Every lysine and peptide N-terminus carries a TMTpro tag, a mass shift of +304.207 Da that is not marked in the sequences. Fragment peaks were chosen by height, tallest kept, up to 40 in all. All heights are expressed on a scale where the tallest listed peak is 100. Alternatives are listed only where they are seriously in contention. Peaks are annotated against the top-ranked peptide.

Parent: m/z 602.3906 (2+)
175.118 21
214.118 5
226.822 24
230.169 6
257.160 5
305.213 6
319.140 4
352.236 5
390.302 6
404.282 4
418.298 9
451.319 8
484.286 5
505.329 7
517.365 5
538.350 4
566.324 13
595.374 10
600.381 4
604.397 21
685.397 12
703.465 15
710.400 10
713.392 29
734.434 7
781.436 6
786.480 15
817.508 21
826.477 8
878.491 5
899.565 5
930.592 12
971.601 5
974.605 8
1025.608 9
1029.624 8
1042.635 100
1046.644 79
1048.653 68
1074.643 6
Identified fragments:
ion	m/z
y1	175.118
y5	600.381
y7	786.480
b1	418.298
b2	505.329
b3	604.397
b4	703.465
b5	817.508
b6	930.592
y2-NH3	257.160
y4-NH3	484.286
a1	390.302
cleaved tag	305.213
Proposed sequence: LSVVNLVR (confidence 99%)
Calculated monoisotopic mass: 1202.7671 Da | Precursor error: -0.4 ppm | Share of listed intensity explained: 25% | Backbone bonds with an ion: 7 of 7 | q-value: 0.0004 | Source protein: HTTM-like domain-containing protein (Bd1979, Q6MLM8)

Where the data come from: Sample organism: Bdellovibrio bacteriovorus HD100. Protease used: trypsin. The instrument used was Orbitrap Fusion Lumos.